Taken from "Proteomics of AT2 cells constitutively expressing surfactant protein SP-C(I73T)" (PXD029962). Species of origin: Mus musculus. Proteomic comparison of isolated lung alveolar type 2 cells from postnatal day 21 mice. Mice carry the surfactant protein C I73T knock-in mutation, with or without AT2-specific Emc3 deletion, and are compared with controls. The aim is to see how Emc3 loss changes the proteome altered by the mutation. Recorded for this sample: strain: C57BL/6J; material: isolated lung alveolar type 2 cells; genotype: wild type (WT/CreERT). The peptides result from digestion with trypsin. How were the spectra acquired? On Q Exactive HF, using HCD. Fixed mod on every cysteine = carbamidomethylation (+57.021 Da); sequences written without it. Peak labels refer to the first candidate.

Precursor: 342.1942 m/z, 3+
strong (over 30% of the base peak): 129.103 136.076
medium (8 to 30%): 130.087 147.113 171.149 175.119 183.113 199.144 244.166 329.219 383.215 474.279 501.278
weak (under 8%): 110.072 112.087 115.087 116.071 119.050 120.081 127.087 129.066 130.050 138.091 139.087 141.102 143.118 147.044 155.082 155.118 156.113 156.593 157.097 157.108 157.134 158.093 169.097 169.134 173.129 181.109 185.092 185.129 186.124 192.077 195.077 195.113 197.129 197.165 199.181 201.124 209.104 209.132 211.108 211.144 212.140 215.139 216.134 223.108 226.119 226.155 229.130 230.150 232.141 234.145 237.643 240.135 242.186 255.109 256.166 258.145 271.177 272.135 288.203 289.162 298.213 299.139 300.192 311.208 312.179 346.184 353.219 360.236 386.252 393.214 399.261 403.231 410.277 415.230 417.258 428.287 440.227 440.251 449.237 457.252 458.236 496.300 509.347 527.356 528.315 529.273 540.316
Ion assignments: y1 +R (175.119), y2 +H (312.179), y2 2+ (156.593), y3 +A (383.215), y4 +I (496.300), b2 +DR (272.135), b4 +VS (458.236), b5 +A (529.273), y1-H2O (157.108), y1-NH3 (158.093), b2-NH3 (255.109), b4-H2O (440.227), a5 (501.278), immonium H (110.072), immonium R-NH3 (112.087)
Best candidate: DRVSAIAHR
Assignment confidence: probable
Formula: C42H73N17O13; Precursor mass error: +3.3 ppm; Share of listed intensity explained: 15%; Bonds covered: 6 of 8; Stretches of unproven order: D1-R2, V3-S4